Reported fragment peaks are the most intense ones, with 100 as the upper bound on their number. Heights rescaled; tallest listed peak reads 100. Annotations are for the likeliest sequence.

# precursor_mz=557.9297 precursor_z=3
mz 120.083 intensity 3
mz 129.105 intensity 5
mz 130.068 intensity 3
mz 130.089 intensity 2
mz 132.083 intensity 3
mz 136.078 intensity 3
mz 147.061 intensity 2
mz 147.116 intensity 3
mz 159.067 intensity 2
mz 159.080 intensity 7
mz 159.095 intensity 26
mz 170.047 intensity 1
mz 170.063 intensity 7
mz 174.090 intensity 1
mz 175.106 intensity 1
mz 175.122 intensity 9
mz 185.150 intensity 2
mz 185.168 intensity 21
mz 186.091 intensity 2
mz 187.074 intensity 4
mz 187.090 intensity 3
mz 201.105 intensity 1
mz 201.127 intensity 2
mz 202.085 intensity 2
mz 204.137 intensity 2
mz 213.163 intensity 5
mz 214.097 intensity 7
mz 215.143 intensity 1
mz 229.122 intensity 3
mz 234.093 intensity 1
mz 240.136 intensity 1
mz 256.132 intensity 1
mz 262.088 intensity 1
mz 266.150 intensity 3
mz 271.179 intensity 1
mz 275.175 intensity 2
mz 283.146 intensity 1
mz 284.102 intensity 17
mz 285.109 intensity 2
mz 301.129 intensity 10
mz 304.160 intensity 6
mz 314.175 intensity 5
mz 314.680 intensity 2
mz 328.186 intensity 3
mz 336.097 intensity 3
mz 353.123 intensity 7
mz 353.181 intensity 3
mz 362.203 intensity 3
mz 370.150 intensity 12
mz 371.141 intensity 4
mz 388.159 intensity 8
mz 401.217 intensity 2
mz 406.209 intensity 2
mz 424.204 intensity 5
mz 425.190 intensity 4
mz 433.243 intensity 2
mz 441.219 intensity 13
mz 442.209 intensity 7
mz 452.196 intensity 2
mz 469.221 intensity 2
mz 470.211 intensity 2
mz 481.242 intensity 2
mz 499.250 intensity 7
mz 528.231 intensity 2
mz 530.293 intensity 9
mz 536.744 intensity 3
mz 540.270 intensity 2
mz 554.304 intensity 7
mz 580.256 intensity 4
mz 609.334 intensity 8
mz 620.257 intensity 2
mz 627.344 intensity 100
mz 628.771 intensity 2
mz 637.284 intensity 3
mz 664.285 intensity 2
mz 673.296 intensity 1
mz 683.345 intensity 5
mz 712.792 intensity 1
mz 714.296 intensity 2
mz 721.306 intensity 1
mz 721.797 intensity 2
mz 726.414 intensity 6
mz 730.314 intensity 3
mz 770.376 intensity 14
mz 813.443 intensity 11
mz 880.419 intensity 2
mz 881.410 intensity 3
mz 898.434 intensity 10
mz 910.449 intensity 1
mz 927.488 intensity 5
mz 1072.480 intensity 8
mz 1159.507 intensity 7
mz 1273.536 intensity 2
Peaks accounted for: y2 +ER 304.160; y3 +H 441.219; y4 +L 554.304; y5 +E 683.345; y6 +S 770.376; y7 +Q 898.434; y8 +C(+71.04) 1072.480; y8(2+) 536.744; y9 +S 1159.507; y9(2+) 580.256; y10(2+) +N 637.284; y12(2+) +DA 730.314; b3 +VLD 328.186; y7-H2O 880.419; y7-NH3 881.410; y8-NH3(2+) 528.231; y10-NH3(2+) 628.771; y11-NH3(2+) 664.285; y12-H2O(2+) 721.306; y12-NH3(2+) 721.797
Proposed peptide: VLDANSC(+71.04)QSELHER (90%)
Modifications: propionamide on C7
Elemental formula: C67H110N22O26S
Theoretical neutral mass: 1670.7682 Da
Precursor error: -0.6 ppm
Backbone bonds with an ion: 11 of 13
Protein: Serine/threonine-protein kinase MARK2 (Mark2, Q05512)
Residues the ladder does not order: V1-L2, E13-R14

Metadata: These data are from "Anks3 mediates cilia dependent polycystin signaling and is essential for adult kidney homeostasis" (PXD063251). Source species: Mus musculus. Recorded for this sample: strain: Pkd1 flox/flox; Pax8rtTA; TetOCre; material: primary kidney cell culture; extract: anti-Anks3 immunoprecipitate, 75 kDa gel band. The proteins were cleaved with trypsin. MS/MS acquired on Q Exactive Plus.